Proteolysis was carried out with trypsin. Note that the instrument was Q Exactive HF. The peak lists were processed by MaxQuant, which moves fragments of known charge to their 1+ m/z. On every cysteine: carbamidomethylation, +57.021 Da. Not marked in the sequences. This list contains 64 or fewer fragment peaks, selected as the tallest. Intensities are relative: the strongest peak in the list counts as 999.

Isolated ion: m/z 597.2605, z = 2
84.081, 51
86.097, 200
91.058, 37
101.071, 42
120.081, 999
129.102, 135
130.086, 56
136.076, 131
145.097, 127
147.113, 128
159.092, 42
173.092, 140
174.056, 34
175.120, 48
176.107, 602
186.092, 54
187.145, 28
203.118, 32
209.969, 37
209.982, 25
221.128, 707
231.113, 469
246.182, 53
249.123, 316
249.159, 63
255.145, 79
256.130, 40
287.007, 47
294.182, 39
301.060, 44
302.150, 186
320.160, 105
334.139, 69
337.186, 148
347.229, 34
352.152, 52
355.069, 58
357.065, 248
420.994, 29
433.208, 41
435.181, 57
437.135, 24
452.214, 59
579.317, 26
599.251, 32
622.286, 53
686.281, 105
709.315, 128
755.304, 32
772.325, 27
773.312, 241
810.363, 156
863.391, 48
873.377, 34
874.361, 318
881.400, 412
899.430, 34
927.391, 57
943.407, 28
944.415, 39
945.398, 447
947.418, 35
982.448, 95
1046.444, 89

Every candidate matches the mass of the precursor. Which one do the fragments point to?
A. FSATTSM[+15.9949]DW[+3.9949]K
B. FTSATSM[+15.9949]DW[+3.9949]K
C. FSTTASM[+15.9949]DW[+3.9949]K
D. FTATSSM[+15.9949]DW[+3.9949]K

The answer is FTATSSM[+15.9949]DW[+3.9949]K, option D. Matched b and y ions: 6 for A, 8 for B, 6 for C and 11 for D.

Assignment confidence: strong
Identified fragments:
120.08: Imm-F
221.13: a2
231.11: b2-H2O
945.40: y8
881.40: y8-CH4SO
874.36: y7
249.12: b2
773.31: y6
302.15: b3-H2O
810.36: y7-CH4SO
337.19: y2
173.09: internal TA
129.10: y1-H2O
709.32: y6-CH4SO
147.11: y1
145.10: internal TA-CO
320.16: b3
686.28: y5
982.45: y9-CH4SO
1046.44: y9
452.21: y3
927.39: y8-H2O
130.09: y1-NH3
622.29: y5-CH4SO
84.08: Imm-K-NH3
159.09: Imm-W
599.25: y4
755.30: y6-H2O
437.14: internal SSM[+15.9949]D